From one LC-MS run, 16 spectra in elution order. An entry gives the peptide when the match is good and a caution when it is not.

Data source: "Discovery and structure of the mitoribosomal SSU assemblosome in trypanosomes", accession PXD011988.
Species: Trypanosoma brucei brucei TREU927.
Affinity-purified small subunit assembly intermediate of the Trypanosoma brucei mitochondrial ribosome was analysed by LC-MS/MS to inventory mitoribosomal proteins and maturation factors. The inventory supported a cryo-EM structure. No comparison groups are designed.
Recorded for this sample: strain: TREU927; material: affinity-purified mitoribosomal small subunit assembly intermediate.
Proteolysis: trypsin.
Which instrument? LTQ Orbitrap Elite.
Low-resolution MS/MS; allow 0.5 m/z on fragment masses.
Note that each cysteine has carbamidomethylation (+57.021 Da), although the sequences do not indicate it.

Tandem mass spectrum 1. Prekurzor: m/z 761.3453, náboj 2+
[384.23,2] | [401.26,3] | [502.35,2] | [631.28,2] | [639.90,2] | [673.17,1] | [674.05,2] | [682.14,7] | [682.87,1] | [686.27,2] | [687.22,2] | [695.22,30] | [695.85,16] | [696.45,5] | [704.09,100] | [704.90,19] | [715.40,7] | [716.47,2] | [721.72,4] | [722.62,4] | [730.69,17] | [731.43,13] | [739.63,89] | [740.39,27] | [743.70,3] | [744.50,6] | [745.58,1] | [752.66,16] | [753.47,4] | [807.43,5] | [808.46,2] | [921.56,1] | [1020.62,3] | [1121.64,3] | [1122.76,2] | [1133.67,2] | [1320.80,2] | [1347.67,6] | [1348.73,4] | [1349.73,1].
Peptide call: no reliable match

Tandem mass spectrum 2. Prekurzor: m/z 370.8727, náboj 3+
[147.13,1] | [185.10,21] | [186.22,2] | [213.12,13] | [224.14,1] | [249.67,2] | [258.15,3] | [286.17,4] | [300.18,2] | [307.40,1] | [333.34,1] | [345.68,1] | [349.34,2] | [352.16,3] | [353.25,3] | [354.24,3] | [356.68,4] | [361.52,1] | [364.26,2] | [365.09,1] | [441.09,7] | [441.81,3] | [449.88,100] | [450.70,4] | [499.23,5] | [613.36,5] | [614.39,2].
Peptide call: LVWVN(deam)SHVR
Estimated probability: 0.95
Alternative assignments: none
Identified fragments:
- y_6++, 356.68
- y_7++, 449.88
- y_8++, 499.23
- b_2, 213.12
- a_2, 185.10

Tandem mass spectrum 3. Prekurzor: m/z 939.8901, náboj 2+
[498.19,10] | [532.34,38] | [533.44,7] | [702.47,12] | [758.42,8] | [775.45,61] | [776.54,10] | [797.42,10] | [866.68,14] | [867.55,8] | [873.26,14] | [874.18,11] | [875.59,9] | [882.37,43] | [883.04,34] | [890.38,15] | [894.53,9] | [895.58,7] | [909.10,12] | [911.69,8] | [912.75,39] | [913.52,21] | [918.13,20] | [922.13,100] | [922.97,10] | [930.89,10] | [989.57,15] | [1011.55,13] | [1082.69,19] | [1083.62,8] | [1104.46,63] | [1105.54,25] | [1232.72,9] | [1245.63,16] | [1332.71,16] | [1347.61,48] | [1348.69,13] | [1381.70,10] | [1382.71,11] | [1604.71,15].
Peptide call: DNMDASYAVDGADGTVQK with a sodium ion in place of a proton (+21.982 Da); the site is not settled
Estimated probability: 0.90
Alternative assignments: none
Identified fragments:
- y_5, 532.34
- y_8, 775.45
- y_10, 1011.55
- y_11, 1082.69
- y_12, 1245.63
- y_13, 1332.71
- y_14++, 702.47
- y_17++, 882.37
- b_7, 797.42
- b_10, 1104.46
- b_13, 1347.61
- b_16, 1604.71
- y_8-NH3, 758.42
- y_9-H2O, 894.53
- prec-H2O++, 930.89
- y_5 isotope, 533.44
- y_8 isotope, 776.54
- y_11 isotope, 1083.62
- b_10 isotope, 1105.54
- b_13 isotope, 1348.69

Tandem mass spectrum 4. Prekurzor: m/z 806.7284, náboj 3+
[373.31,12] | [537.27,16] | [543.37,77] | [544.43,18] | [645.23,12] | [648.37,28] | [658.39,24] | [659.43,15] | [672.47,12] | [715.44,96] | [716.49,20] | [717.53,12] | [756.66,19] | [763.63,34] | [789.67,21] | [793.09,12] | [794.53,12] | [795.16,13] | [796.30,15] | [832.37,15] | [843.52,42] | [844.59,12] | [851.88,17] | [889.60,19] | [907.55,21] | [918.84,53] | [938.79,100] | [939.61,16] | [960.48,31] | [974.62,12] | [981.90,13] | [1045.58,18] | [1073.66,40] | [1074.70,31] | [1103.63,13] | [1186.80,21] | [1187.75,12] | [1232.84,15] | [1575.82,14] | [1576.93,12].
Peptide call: RGDVNESMALIEEMKGN(deam)GITPR
Estimated probability: 0.95
Alternative assignments: none
Identified fragments:
- y_3, 373.31
- y_5, 543.37
- y_6, 658.39
- y_7, 715.44
- y_8, 843.52
- y_9, 974.62
- y_10, 1103.63
- b_9, 960.48
- b_10, 1073.66
- b_10++, 537.27
- b_14, 1575.82
- b_18+++, 645.23
- y_14-H2O++, 756.66
- b_17++ or y_17++, 938.79
- y_19++ or a_10, 1045.58
- y_5 isotope, 544.43
- y_7 isotope, 716.49
- y_8 isotope, 844.59
- b_10 isotope, 1074.70
- b_14 isotope, 1576.93

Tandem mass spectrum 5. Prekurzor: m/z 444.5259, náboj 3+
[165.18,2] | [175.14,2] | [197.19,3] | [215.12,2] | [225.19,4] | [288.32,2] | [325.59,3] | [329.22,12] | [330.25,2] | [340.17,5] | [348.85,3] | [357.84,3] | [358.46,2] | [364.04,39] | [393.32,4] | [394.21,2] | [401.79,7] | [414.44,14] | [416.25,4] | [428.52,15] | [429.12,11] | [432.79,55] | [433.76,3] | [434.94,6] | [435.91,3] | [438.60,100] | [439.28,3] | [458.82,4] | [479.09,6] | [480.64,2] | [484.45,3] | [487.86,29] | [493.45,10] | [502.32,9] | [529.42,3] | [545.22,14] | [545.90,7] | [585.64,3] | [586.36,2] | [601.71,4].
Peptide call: ELDFMELSPGR and a calcium ion in place of two protons (+37.947 Da), position not fixed by the fragments
Estimated probability: 0.90
Alternative assignments: none
Identified fragments:
- y_1, 175.14
- y_3, 329.22
- y_4, 416.25
- y_5, 529.42
- y_6++, 348.85
- y_7++, 414.44
- y_8++, 487.86
- y_9++, 545.22
- b_8++, 502.32
- b_2-H2O, 225.19
- b_8-H2O++, 493.45
- prec-H2O+++, 438.60

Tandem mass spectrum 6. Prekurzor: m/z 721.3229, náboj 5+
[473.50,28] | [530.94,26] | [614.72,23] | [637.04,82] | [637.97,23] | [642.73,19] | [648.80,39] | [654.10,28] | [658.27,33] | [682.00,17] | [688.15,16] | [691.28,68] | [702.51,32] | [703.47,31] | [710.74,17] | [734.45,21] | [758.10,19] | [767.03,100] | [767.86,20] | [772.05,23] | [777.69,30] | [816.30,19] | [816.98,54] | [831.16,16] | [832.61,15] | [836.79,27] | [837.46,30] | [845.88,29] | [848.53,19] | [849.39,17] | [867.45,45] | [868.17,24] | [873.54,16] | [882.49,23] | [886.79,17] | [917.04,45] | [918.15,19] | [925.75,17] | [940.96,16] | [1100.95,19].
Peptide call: HSTVEQTAMQYNDPMSLVEMPDDGLTREELK and a calcium ion in place of two protons (+37.947 Da), position not fixed by the fragments
Estimated probability: 0.40
Alternative assignments: anything else (prob. 0.60)
Identified fragments:
- y_8++, 473.50
- y_9++, 530.94
- y_11++, 637.04
- y_12++, 702.51
- y_13++, 767.03
- y_24+++, 940.96
- b_19++, 1100.95
- b_8-NH3, 837.46

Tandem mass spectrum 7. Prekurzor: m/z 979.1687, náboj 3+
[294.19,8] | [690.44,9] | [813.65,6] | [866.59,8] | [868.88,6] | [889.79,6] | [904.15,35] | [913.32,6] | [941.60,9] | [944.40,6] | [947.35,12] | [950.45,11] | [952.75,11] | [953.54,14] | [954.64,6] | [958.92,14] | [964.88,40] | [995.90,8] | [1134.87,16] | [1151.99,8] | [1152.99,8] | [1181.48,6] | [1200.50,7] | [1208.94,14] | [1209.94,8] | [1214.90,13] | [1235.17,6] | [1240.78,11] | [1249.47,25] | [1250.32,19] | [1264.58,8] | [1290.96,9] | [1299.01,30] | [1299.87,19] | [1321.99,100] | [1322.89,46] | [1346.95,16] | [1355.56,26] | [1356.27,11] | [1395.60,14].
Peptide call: no reliable match

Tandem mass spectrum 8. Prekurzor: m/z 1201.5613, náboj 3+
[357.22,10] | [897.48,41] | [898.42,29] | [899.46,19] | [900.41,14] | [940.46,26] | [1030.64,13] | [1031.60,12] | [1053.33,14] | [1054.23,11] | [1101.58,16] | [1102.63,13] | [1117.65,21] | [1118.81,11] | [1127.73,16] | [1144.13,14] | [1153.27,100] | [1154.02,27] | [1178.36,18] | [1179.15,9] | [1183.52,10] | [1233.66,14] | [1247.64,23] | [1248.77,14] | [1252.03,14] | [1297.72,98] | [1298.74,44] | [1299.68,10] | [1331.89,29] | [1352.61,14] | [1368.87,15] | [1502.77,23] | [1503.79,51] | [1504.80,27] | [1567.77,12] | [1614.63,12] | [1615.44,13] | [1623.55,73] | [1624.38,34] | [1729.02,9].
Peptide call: SLAAM(ox)YMRPPVTCYTDACEAPVAMWDGAIPLK via the M+1 peak
Estimated probability: 0.40
Alternative assignments: anything else (prob. 0.60)
Identified fragments:
- y_3, 357.22
- y_9, 1030.64
- y_10, 1101.58
- y_12, 1297.72
- y_13, 1368.87
- y_24++, 1331.89
- b_8, 940.46
- b_11, 1233.66
- b_18++, 1053.33
- b_19++, 1117.65
- b_20++, 1153.27
- b_26++, 1502.77
- b_29++, 1623.55
- b_20-H2O++, 1144.13
- y_10 isotope, 1102.63
- y_12 isotope, 1298.74

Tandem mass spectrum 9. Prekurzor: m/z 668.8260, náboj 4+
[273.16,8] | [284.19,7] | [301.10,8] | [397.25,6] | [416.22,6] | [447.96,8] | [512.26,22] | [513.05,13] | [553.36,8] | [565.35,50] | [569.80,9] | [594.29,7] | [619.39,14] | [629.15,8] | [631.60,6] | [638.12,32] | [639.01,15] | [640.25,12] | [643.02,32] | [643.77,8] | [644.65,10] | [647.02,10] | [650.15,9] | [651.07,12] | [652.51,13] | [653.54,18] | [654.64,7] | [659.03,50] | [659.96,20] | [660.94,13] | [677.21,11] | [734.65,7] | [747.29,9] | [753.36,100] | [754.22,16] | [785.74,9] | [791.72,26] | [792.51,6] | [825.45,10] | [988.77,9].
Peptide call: NWDPAIPLFLDDVDEQGRPAPLR + a potassium ion in place of a proton (+37.956 Da) (site open)
Estimated probability: 0.90
Alternative assignments: none
Identified fragments:
- y_5, 553.36
- y_8++, 447.96
- y_9++, 512.26
- y_10++, 569.80
- y_11++, 619.39
- y_12++, 677.21
- y_17++, 988.77
- y_21+++, 791.72
- b_2, 301.10
- b_3, 416.22
- b_14++, 825.45
- b_2-NH3, 284.19
- a_2, 273.16
- y_13++ or y_20+++, 753.36

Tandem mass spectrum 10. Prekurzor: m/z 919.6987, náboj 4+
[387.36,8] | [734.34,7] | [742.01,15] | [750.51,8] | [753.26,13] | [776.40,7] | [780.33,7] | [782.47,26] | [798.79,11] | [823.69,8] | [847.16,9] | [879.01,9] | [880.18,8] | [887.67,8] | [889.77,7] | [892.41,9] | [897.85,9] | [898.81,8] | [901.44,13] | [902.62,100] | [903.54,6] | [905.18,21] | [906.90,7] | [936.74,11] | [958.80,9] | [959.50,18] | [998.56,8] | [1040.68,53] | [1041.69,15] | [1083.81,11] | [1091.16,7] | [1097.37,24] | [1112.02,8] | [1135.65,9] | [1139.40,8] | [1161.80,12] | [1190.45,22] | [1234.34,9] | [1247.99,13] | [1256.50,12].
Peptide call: TGIQELGHNWCWLYLPGAEELGINREVYDNK via the M+1 peak
Estimated probability: 0.65
Alternative assignments: TGIQELGHNWCWLYLPGAEELGINREVYDN(deam)K (prob. 0.05); TGIQELGHNWCWLYLPGAEELGIN(deam)REVYDNK (prob. 0.05); anything else (prob. 0.25)
Identified fragments (first sequence):
- y_16++, 902.62
- y_17++, 958.80
- y_18++, 1040.68
- y_19++, 1097.37
- y_21+++, 847.16
- b_12++, 742.01
- b_13++, 798.79
- b_15++, 936.74
- y_20++ or y_10-NH3, 1190.45

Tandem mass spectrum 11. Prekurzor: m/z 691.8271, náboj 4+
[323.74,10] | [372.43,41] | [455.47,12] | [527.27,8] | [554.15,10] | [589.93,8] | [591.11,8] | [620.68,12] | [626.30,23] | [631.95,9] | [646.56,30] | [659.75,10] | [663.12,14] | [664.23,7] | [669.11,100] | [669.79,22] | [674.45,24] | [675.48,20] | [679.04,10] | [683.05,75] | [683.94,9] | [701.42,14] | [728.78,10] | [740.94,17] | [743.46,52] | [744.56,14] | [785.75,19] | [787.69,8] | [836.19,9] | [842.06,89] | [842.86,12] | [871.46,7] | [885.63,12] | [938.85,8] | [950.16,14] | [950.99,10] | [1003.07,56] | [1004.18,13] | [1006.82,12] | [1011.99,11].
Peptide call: QLGMDHALEEALMLSSEQPPLNFR + a potassium ion in place of a proton (+37.956 Da) (site open)
Estimated probability: 0.40
Alternative assignments: anything else (prob. 0.60)
Identified fragments:
- y_5, 646.56
- y_5++, 323.74
- y_6, 743.46
- y_6++, 372.43
- y_7, 871.46
- y_12++, 728.78
- y_13++, 785.75
- y_15++, 885.63
- y_16++, 950.16
- y_17++, 1006.82
- y_19+++, 740.94
- y_22+++, 842.06
- b_5-H2O, 527.27
- y_6 isotope, 744.56

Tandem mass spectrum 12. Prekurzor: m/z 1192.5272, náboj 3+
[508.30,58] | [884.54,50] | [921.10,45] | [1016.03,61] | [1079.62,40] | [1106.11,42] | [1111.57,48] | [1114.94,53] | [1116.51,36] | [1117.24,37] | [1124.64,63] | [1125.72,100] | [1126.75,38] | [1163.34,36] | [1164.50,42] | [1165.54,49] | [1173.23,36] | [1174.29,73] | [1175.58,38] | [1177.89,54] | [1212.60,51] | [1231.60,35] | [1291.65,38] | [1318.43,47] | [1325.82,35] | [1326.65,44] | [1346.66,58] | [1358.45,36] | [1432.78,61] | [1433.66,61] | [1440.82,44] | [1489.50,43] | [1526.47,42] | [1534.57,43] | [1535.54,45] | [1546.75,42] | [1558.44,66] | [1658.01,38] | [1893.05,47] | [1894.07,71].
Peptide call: LFAEHNN(deam)DSSDSDLHGTYMDITNIFNDFRW
Estimated probability: 0.55
Alternative assignments: LFAEHN(deam)NDSSDSDLHGTYMDITNIFNDFRW (prob. 0.25); anything else (prob. 0.20)
Same sequence; the site is what is uncertain.
Identified fragments (first sequence):
- y_3, 508.30
- y_6, 884.54
- y_8, 1111.57
- y_9, 1212.60
- y_10, 1325.82
- y_11, 1440.82
- y_15, 1893.05
- y_19++, 1173.23
- y_24++, 1432.78
- y_25++, 1489.50
- y_26++, 1558.44
- y_28+++, 1106.11
- b_10, 1116.51
- b_11, 1231.60
- b_13, 1433.66
- b_14, 1546.75
- b_24++, 1346.66
- b_27++, 1534.57
- b_29+++, 1124.64

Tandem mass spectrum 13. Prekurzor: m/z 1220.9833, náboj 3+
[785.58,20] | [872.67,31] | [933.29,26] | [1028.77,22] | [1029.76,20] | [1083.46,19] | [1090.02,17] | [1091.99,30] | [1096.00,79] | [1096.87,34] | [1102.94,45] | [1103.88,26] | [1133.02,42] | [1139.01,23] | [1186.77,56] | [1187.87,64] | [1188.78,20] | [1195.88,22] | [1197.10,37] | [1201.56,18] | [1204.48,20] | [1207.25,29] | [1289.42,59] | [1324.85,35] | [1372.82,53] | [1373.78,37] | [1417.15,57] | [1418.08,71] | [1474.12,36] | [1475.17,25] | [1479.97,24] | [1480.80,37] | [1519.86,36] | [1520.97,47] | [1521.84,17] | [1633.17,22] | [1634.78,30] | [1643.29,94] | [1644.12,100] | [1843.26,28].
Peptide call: no peptide assigned

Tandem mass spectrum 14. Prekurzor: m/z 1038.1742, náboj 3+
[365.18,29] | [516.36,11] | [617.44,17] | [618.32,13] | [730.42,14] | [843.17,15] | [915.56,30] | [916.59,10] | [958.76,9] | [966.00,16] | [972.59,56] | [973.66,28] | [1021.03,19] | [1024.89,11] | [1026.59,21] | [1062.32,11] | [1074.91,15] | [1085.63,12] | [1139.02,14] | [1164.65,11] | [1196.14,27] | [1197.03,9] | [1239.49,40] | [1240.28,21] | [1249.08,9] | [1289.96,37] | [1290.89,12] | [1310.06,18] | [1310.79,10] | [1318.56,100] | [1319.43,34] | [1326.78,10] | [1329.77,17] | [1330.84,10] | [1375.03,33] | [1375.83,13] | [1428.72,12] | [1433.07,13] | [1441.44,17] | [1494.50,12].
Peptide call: unidentified

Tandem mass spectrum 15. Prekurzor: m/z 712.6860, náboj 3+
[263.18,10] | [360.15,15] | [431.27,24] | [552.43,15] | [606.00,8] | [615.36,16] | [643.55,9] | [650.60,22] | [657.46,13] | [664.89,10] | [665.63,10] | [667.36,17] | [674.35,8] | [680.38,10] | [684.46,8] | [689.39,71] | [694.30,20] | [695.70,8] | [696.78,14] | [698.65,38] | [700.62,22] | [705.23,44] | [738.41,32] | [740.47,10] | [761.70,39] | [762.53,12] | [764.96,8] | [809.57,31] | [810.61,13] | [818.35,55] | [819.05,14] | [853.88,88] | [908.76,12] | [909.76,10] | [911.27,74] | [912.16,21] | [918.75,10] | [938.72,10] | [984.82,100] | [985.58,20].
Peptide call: unidentified

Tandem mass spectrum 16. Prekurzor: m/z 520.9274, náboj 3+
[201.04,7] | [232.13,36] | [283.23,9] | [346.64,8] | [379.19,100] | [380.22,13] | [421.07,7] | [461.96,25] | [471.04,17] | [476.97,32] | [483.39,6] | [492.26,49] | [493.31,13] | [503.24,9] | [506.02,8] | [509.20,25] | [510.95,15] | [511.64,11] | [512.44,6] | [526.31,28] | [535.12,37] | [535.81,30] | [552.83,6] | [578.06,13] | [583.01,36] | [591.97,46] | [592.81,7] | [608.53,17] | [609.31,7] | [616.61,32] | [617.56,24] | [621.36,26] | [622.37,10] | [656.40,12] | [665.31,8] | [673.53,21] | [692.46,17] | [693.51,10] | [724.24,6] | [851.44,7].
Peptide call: GGTIEELFAELFGR + a sodium ion in place of a proton (+21.982 Da) (site open)
Estimated probability: 0.90
Alternative assignments: none
Identified fragments:
- y_2, 232.13
- y_3, 379.19
- y_4, 492.26
- y_5, 621.36
- y_6, 692.46
- y_6++, 346.64
- y_8++, 476.97
- y_10++, 616.61
- y_11++, 673.53
- b_9++, 471.04
- b_10++, 535.12
- b_11++, 591.97
- b_12++, 665.31
- b_8-H2O, 851.44
- b_10-H2O++, 526.31
- b_11-H2O++, 583.01
- b_12-H2O++, 656.40
- y_3 isotope, 380.22
- y_4 isotope, 493.31
- y_5 isotope, 622.37